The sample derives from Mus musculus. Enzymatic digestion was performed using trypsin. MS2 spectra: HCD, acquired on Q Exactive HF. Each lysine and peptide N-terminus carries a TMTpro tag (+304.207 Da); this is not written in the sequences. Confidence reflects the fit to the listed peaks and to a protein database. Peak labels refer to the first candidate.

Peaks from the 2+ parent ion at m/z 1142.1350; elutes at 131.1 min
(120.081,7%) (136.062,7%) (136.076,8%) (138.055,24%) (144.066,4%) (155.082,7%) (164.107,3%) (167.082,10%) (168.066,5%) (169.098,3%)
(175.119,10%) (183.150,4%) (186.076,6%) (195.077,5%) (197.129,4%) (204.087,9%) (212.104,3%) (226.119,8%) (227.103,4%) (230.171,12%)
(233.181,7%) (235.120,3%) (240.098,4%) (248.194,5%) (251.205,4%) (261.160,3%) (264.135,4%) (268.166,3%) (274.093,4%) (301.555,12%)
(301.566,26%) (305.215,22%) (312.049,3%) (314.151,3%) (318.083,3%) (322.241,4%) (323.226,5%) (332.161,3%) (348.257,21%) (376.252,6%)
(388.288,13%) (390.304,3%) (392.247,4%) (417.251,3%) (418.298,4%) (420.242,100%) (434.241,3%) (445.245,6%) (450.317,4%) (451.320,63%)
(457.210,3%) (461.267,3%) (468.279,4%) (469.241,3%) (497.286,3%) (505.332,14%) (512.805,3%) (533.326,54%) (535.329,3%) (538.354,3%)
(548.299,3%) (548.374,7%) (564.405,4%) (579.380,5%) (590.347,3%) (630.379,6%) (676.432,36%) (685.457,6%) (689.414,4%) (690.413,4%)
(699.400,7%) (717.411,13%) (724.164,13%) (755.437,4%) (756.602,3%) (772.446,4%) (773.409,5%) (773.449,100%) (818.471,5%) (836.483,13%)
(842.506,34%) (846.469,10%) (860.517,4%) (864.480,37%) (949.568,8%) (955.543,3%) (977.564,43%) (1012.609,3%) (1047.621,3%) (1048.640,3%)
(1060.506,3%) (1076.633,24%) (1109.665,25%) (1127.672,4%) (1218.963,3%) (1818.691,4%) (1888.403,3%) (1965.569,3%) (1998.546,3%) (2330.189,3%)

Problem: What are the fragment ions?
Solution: F immonium 120.081, internal PG 155.082, internal VP 197.129, internal PQ 226.119, internal FL 261.160, internal PGL 268.166, intact tag 305.215, internal PSF-H2O 314.151, internal PSF 332.161, a(1) 392.247, b(1) 420.242, internal LPSF 445.245, y(1) 451.320, a(2) 505.332, b(2) 533.326, y(2) 579.380, b(3) 630.379, y(3) 676.432, a(4) 689.414, b(4)-H2O 699.400, b(4) 717.411, a(5) 836.483, y(5)-H3PO4 842.506, b(5)-H2O 846.469, b(5) 864.480, a(6) 949.568, b(6) 977.564, y(7)-H3PO4 1012.609, a(7) 1048.640, b(7) 1076.633, y(8)-H3PO4 1109.665

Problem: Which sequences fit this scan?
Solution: DLPSFLVPGLPS(ph)PQK - almost certain, 99%

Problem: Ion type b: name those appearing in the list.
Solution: b1, b2, b3, b4, b5, b6 and b7.

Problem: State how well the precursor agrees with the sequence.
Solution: Error -0.8 ppm vs. calculated m/z 1142.1359.

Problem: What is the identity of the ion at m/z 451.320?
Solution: The ion y(1) gives the peak at m/z 451.320; it corresponds to the last residue (K), charge 1+.